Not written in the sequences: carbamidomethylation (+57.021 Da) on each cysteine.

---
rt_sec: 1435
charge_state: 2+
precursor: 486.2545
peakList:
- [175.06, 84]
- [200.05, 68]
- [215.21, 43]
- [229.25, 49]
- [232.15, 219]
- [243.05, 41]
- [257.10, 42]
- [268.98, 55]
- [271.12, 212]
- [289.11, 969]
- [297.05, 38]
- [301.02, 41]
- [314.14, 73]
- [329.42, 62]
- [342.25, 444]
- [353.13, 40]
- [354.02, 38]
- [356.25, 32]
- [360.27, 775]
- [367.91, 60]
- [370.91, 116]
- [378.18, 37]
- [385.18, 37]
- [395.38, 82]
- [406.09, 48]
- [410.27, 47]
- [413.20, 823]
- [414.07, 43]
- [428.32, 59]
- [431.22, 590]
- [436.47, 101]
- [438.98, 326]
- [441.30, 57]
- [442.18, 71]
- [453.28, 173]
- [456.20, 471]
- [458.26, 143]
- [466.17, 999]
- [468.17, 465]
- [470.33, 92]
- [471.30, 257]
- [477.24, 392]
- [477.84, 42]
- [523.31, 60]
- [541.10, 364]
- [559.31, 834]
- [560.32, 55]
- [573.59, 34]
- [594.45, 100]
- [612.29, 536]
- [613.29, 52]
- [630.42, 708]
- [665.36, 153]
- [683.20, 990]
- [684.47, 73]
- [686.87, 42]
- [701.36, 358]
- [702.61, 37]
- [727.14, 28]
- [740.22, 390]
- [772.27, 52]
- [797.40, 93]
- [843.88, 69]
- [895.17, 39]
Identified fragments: 175.06 (y1) | 200.05 (b3) | 232.15 (y2) | 243.05 (a4) | 271.12 (b4) | 289.11 (y3) | 314.14 (a5) | 342.25 (b5) | 360.27 (y4) | 385.18 (a6) | 413.20 (b6) | 414.07 (b6 isotope) | 471.30 (y6-NH3) | 477.24 (precursor-H2O²⁺) | 559.31 (y7) | 560.32 (y7 isotope) | 612.29 (b9) | 630.42 (y8) | 665.36 (b10-H2O) | 683.20 (b10) | 701.36 (y9) | 740.22 (b11) | 797.40 (b12)
Best match: AGAAAAAAGAGGR
Conf.: more likely than not
Lower-ranked matches: nothing close
Measured neutral mass: 970.494 Da

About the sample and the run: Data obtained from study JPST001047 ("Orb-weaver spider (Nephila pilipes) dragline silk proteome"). The sample material stems from Nephila pilipes. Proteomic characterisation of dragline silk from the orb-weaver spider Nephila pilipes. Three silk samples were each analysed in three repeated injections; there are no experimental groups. Sample conditions: material: dragline silk. Protease used: trypsin. Measurements were performed with LTQ Orbitrap as the instrument. The fragment scans are low resolution (about ±0.5 m/z).